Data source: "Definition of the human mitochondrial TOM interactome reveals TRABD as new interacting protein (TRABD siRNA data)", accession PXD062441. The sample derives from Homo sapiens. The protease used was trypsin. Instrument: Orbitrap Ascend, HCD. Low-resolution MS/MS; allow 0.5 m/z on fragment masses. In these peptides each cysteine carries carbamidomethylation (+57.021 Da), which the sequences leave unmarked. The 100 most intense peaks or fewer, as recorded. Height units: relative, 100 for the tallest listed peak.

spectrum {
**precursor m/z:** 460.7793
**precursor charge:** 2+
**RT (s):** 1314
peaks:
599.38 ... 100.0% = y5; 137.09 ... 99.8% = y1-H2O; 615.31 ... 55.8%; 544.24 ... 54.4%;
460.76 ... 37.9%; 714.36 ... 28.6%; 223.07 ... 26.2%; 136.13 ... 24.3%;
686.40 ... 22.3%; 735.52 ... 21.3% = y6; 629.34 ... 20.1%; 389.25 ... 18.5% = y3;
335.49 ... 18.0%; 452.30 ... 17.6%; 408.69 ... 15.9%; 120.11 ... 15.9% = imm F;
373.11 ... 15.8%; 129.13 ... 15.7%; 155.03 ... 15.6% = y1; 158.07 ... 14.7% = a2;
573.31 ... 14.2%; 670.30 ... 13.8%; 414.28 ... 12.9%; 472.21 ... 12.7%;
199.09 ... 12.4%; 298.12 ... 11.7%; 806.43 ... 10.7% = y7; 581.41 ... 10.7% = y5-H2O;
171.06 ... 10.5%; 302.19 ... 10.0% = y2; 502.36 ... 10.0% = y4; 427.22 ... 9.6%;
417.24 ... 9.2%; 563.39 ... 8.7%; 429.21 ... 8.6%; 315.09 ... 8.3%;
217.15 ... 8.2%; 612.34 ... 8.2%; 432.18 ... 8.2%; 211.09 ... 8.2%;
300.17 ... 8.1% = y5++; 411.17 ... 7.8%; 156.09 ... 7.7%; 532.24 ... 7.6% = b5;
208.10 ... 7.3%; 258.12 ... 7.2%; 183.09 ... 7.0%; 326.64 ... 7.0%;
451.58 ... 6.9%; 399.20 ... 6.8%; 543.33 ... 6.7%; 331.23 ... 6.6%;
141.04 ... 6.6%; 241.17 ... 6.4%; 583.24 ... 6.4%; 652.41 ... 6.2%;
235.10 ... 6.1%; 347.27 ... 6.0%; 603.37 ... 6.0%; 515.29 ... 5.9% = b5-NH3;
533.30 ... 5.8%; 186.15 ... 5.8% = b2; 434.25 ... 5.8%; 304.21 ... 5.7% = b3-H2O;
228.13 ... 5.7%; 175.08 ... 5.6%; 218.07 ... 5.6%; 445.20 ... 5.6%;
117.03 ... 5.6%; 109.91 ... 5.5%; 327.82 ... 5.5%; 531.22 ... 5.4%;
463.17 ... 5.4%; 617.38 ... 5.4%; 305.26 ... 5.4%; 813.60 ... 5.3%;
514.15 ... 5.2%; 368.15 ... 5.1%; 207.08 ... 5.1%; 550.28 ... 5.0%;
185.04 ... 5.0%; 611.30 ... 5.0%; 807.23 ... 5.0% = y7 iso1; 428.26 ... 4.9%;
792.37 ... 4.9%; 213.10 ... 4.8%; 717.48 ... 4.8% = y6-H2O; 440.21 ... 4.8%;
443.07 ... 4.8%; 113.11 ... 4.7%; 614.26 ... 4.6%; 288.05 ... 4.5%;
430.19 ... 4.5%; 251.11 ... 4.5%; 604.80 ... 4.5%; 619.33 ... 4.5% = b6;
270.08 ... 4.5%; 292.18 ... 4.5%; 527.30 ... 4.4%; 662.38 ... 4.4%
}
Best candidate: NAK[Label:13C(6)15N(2)]PLSFK[Label:13C(6)15N(2)] [0.99]
Elemental formula: C30[13C]12H69N7[15N]4O11
Monoisotopic mass: 919.5462 Da
Precursor mass error: -2.3 ppm
Bond coverage: 7 of 7
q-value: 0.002
Protein match: Peptidyl-prolyl cis-trans isomerase FKBP3 (FKBP3, Q00688)
Protein positions: 158-165
Species: Homo sapiens